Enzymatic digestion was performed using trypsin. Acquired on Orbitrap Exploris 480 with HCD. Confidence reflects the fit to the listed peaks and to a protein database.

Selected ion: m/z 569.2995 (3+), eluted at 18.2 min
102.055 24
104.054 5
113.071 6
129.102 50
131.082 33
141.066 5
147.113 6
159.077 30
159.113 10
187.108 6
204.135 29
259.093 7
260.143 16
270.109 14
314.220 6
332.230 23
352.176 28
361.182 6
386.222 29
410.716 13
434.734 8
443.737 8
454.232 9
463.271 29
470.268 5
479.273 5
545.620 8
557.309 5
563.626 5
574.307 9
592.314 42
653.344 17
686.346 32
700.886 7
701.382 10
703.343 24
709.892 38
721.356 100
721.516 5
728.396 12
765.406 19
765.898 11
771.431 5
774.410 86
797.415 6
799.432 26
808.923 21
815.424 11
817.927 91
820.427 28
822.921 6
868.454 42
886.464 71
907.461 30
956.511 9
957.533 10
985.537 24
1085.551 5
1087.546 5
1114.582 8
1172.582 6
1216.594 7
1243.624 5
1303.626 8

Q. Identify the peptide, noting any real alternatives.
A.
1) ASEIRELSVEEMKGK - 0.99

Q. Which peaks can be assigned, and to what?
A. imm E 102.055, imm M 104.054, y1-H2O 129.102, a2 131.082, b2-H2O 141.066, y1 147.113, b2 159.077, y2-NH3 187.108, y2 204.135, int EE 259.093, int MK 260.143, b3-H2O 270.109, y3-H2O 314.220, y3 332.230, y6-H2O^2+ 352.176, y6^2+ 361.182, y7^2+ 410.716, b8-H2O^2+ 434.734, b8^2+ 443.737, y8^2+ 454.232, y4 463.271, y14^3+ 545.620, b5 557.309, precursor-NH3^3+ 563.626, y5-H2O 574.307, y5 592.314, y11^2+ 653.344, b6 686.346, y12-H2O^2+ 700.886, y12-NH3^2+ 701.382, y6-H2O 703.343, y12^2+ 709.892, y6 721.356, y13-H2O^2+ 765.406, y13-NH3^2+ 765.898, y13^2+ 774.410, b7 799.432, y14-H2O^2+ 808.923, y14^2+ 817.927, y7 820.427, b8-H2O 868.454, b8 886.464, y8 907.461, a9 957.533, b9 985.537, b10 1114.582, b11 1243.624